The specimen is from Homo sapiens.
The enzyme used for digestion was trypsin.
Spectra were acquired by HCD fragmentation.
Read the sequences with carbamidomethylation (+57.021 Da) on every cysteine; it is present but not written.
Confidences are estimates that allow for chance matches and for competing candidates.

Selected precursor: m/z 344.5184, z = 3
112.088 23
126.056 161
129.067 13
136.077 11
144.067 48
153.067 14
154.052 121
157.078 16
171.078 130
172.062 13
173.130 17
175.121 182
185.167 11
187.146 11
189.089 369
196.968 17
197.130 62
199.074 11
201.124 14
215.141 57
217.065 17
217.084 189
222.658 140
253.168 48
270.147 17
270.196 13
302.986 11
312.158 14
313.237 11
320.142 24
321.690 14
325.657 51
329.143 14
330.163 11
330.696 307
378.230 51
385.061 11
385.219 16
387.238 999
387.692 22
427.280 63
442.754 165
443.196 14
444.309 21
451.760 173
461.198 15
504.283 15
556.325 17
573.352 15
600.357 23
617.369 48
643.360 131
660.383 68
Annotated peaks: 175.121 -> y(1) | 444.309 -> y(3) | 222.658 -> y(3)++ | 573.352 -> y(4) | 660.383 -> y(5) | 330.696 -> y(5)++ | 387.238 -> y(6)++ | 451.760 -> y(7)++ | 427.280 -> y(3)-NH3 | 556.325 -> y(4)-NH3 | 643.360 -> y(5)-NH3 | 321.690 -> y(5)-H2O++ | 378.230 -> y(6)-H2O++ | 442.754 -> y(7)-H2O++ | 173.130 -> internal IS-CO | 189.089 -> internal SE-CO | 199.074 -> internal SE-H2O | 201.124 -> internal IS | 217.084 -> internal SE | 270.196 -> internal LR | 112.088 -> R-NH3 immonium
Candidate peptides:
  [Acetyl]-SEISELRR, 90%
Modifications: acetylation on the N-terminus
Calculated mass: 1030.5407 Da
Backbone bonds with an ion: 6 of 7
Observed mass: 1030.533 Da
Residues the ladder does not order: L6-R7